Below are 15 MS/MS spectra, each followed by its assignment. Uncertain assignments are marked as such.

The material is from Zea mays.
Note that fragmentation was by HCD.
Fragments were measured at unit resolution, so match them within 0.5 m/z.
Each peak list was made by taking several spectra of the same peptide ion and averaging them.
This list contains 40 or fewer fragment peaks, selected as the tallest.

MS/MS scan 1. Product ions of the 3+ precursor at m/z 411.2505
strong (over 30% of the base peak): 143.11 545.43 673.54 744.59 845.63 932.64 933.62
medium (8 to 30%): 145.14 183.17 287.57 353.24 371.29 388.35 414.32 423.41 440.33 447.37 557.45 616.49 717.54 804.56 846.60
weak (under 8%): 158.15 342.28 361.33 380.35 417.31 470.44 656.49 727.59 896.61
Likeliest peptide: VTVSTAVSALRK
Certainty: probable, 90%
Matched intensity: 63%
Bonds covered: 4 of 11
Order not shown by the fragments: V1-V3, V7-K12
Ions assigned:
y6	673.54
y7	744.59
y8	845.63
y8^2	423.41
y9	932.64
y5-NH3	557.45
y6-NH3	656.49
y8-H2O^2	414.32
b2-H2O	183.17
y8 iso1	846.60
y9 iso1	933.62

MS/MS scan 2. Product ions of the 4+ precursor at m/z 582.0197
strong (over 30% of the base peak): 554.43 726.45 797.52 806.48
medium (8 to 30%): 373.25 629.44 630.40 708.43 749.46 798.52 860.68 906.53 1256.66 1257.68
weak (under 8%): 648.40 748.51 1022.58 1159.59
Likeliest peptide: YTGGQVYHYPSFQAPTHEDK
Certainty: probable, 90%
Matched intensity: 74%
Bonds covered: 7 of 19
Order not shown by the fragments: Y1-V6, Y7-H8, S11-Q13, T16-K20
Ions assigned:
y5	629.44
y6	726.45
y7	797.52
y10	1159.59
y11	1256.66
y14^2	860.68
b8	906.53
y3-H2O	373.25
y6-H2O	708.43
y5 iso1	630.40
y7 iso1	798.52
y11 iso1	1257.68

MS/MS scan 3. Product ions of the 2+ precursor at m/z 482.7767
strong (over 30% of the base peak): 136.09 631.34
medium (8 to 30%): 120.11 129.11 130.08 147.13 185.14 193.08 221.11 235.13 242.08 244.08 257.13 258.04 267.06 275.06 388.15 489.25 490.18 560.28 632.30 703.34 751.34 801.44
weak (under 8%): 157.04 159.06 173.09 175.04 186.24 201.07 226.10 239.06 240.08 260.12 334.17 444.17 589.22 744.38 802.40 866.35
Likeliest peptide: YGIAATLQK
Certainty: confident, 99%
Matched intensity: 41%
Bonds covered: 8 of 8
Order not shown by the fragments: none
Ions assigned:
y1	147.13
y2	275.06
y3	388.15
y4	489.25
y5	560.28
y6	631.34
y7	744.38
y8	801.44
b2	221.11
b3	334.17
y1-H2O	129.11
y2-H2O	257.13
y2-NH3	258.04
a2	193.08
y6 iso1	632.30
y8 iso1	802.40

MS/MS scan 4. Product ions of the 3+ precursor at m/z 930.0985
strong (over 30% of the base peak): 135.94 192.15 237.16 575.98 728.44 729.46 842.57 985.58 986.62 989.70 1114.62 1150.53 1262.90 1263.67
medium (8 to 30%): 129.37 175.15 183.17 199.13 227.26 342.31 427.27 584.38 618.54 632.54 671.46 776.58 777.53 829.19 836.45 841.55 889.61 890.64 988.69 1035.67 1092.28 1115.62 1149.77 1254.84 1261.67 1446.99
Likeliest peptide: YTPEDLENHLSDLFEGSLGSANHSR
Certainty: confident, 99%
Matched intensity: 47%
Bonds covered: 12 of 24
Order not shown by the fragments: Y1-T2, P3-E4, E7-L13, G16-S17, A21-S24
Ions assigned:
y1	175.15
y5	584.38
y6	671.46
y7	728.44
y8	841.55
y10	985.58
y11	1114.62
y12	1261.67
y19^2	1035.67
y20^2	1092.28
y21^2	1149.77
y23^2	1262.90
b14-H2O^2	829.19
a2	237.16
y7 iso1	729.46
y10 iso1	986.62
y11 iso1	1115.62

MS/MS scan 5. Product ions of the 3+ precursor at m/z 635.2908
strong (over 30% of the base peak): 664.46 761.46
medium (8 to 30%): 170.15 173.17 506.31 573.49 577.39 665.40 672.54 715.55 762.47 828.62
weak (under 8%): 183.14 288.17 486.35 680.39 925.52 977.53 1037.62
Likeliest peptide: WTSWHGLGSMPSAEAMR
Certainty: probable, 90%
Matched intensity: 75%
Bonds covered: 7 of 16
Order not shown by the fragments: S3-W4, H5-G8, S9-M10, P11-S12, E14-R17
Ions assigned:
y4	506.31
y5	577.39
y7	761.46
y13^2	672.54
y16^3	573.49
b2	288.17
b8	925.52
b5-H2O	680.39
y6 or b12^2	664.46
y7 iso1	762.47

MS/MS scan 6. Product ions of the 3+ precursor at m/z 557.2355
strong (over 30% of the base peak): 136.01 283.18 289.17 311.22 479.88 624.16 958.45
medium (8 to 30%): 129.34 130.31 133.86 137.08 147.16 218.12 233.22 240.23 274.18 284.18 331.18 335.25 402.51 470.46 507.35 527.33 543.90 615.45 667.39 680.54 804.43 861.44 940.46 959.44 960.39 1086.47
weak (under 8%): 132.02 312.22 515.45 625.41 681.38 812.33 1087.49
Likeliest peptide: YFIC[Carbamidomethyl]GAPGHC[Carbamidomethyl]GN[Deamidated]GMK
Certainty: confident, 99%
Matched intensity: 69%
Bonds covered: 11 of 14
Order not shown by the fragments: Y1-F2, G11-N12, G13-M14
Ions assigned:
y1	147.16
y3	335.25
y5	507.35
y6	667.39
y7	804.43
y8	861.44
y9	958.45
y9^2	479.88
y10^2	515.45
y11	1086.47
y11^2	543.90
y12^2	624.16
y13^2	680.54
b2	311.22
a2	283.18
Imm-Y	136.01
y9 iso1	959.44
y11 iso1	1087.49

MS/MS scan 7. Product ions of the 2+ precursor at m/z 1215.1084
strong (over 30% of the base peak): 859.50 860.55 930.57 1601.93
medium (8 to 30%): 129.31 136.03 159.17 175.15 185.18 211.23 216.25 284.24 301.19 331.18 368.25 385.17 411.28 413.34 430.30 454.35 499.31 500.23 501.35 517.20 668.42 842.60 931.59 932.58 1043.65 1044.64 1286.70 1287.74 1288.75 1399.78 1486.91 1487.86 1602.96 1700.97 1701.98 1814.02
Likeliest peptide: WNTDVLVDSINELAPSTNWVR
Certainty: confident, 99%
Matched intensity: 75%
Bonds covered: 12 of 20
Order not shown by the fragments: W1-N2, T3-D4, N11-E12, P15-V20
Ions assigned:
y1	175.15
y7	859.50
y8	930.57
y9	1043.65
y11	1286.70
y12	1399.78
y13	1486.91
y14	1601.93
y15	1700.97
y16	1814.02
b2	301.19
b4	517.20
b2-NH3	284.24
b3-NH3	385.17
b4-H2O	499.31
b4-NH3	500.23
y7 iso1	860.55
y8 iso1	931.59
y9 iso1	1044.64
y11 iso1	1287.74
y13 iso1	1487.86
y14 iso1	1602.96
y15 iso1	1701.98

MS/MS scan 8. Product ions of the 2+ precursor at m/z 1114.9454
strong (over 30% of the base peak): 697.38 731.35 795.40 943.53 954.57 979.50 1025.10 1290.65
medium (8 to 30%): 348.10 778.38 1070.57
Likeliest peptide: YPSM[Oxidation]DNVSS[Phospho]PTGSINSSM[Oxidation]SR
Certainty: unlikely, 30%
Competing matches: YPSM[Oxidation]DNVS[Phospho]SPTGSINSSM[Oxidation]SR [unlikely, 25%]; another sequence or form [possible, 45%]
Same sequence; the site is what is uncertain.
Ions assigned (best match):
y6	697.38
y9	954.57
b3	348.10
b9-H3PO4	979.50
a7	795.40

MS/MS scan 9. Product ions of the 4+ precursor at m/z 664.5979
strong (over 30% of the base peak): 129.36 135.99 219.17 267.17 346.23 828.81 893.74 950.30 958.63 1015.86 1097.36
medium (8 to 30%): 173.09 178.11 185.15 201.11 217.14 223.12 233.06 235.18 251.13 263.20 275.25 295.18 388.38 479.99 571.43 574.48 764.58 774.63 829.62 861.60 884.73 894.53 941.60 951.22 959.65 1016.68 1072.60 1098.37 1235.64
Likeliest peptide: YSLVYMIEEGVRDAAPSSLADIKK
Certainty: confident, 99%
Matched intensity: 62%
Bonds covered: 13 of 23
Order not shown by the fragments: Y1-S2, L3-V4, G10-A15, S18-L19, A20-D21
Ions assigned:
y2	275.25
y3	388.38
y5	574.48
y7	774.63
y8	861.60
y9	958.63
y9^2	479.99
y15^2	764.58
y16^2	828.81
y17^2	893.74
y18^2	950.30
y19^2	1015.86
y20^2	1097.36
b2	251.13
y17-H2O^2	884.73
b2-H2O	233.06
b3-H2O	346.23
a2	223.12
Imm-Y	135.99
y9 iso1	959.65

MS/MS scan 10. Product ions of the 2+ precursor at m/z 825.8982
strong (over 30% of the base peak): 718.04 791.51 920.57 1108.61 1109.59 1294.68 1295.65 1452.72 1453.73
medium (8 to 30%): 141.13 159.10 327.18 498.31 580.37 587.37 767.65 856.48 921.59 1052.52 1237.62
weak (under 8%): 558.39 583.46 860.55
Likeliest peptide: VVGTGEGMEVISETDK
Certainty: probable, 90%
Matched intensity: 82%
Bonds covered: 6 of 15
Order not shown by the fragments: G3-T4, G7-M8, V10-K16
Ions assigned:
y7	791.51
y8	920.57
y10	1108.61
y11	1237.62
y12	1294.68
y14	1452.72
b9	860.55
y14-H2O^2	718.04
y15-H2O^2	767.65
b7-NH3	583.46
y8 iso1	921.59
y10 iso1	1109.59
y12 iso1	1295.65
y14 iso1	1453.73

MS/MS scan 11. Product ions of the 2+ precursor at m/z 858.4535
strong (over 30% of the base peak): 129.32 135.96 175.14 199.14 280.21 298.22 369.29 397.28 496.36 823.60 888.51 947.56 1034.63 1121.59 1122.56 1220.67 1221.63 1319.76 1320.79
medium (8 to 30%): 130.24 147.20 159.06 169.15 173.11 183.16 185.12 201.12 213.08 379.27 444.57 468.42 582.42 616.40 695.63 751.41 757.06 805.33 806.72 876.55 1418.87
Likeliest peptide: VPTVVVSSAAAAEEVMR
Certainty: confident, 99%
Matched intensity: 63%
Bonds covered: 9 of 16
Order not shown by the fragments: V1-T3, A11-M16
Ions assigned:
y1	175.14
y7	805.33
y8	876.55
y9	947.56
y10	1034.63
y11	1121.59
y12	1220.67
y13	1319.76
y14	1418.87
b3	298.22
b4	397.28
b5	496.36
b3-H2O	280.21
b4-H2O	379.27
a2	169.15
a4	369.29
a5	468.42
b8-H2O or y15-H2O^2	751.41
y11 iso1	1122.56
y12 iso1	1221.63
y13 iso1	1320.79

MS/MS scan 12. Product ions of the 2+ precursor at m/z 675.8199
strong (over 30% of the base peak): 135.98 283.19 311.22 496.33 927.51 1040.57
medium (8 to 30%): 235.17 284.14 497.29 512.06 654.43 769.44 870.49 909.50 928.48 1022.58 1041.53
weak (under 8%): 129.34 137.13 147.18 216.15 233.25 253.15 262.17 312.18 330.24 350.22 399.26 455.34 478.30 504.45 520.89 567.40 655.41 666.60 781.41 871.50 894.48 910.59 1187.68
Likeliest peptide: YFLGTDSAPHDK
Certainty: confident, 99%
Matched intensity: 77%
Bonds covered: 11 of 11
Order not shown by the fragments: none
Ions assigned:
y1	147.18
y2	262.17
y3	399.26
y4	496.33
y5	567.40
y6	654.43
y7	769.44
y8	870.49
y9	927.51
y10	1040.57
y10^2	520.89
y11	1187.68
b2	311.22
y4-H2O	478.30
y9-H2O	909.50
y9-H2O^2	455.34
y10-H2O	1022.58
y10-H2O^2	512.06
a2	283.19
y4 iso1	497.29
y6 iso1	655.41
y8 iso1	871.50
y9-H2O iso1	910.59
y9 iso1	928.48
y10 iso1	1041.53

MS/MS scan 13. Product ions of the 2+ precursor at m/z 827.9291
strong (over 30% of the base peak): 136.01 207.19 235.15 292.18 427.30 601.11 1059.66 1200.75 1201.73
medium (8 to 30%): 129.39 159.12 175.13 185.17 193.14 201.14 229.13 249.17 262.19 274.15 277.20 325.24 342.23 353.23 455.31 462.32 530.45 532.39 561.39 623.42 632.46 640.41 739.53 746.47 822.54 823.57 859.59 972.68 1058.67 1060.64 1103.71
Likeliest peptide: YAGYPMLLNAVTVDK
Certainty: confident, 99%
Matched intensity: 57%
Bonds covered: 11 of 14
Order not shown by the fragments: Y1-A2, T12-V13, D14-K15
Ions assigned:
y2	262.19
y4	462.32
y5	561.39
y6	632.46
y7	746.47
y8	859.59
y9	972.68
y10	1103.71
y11	1200.75
y11^2	601.11
b2	235.15
b3	292.18
b4	455.31
b3-H2O	274.15
a2	207.19
a4	427.30
y11 iso1	1201.73

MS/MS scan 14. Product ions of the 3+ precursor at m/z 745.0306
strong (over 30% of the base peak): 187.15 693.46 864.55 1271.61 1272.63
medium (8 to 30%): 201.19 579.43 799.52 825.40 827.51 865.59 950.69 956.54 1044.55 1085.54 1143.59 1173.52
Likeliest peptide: VSFINEHGEEEVGIDGGGIFK
Certainty: probable, 90%
Matched intensity: 53%
Bonds covered: 5 of 20
Order not shown by the fragments: V1-S2, I4-H7, G8-E11, V12-I14, D15-K21
Ions assigned:
y7	693.46
y18^2	950.69
b2	187.15
b7	827.51
b11	1271.61
a7	799.52
b11 iso1	1272.63

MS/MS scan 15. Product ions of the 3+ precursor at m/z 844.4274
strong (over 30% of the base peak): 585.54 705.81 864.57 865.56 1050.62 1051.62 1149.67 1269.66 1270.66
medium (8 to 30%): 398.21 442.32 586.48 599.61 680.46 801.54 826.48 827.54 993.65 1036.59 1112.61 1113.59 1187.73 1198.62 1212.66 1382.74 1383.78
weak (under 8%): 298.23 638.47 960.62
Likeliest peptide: YAYLTTHNAYAIVGEPSHTGIPR
Certainty: probable, 90%
Matched intensity: 71%
Bonds covered: 10 of 22
Order not shown by the fragments: Y1-Y3, L4-T5, T6-Y10, P16-S17, H18-T19, G20-R23
Ions assigned:
y4	442.32
y6	680.46
y8	864.57
y9	993.65
y10	1050.62
y11	1149.67
y18^2	960.62
b3	398.21
b10	1198.62
b11	1269.66
b12	1382.74
b19-H2O^2	1036.59
y8 iso1	865.56
y10 iso1	1051.62
b11 iso1	1270.66
b12 iso1	1383.78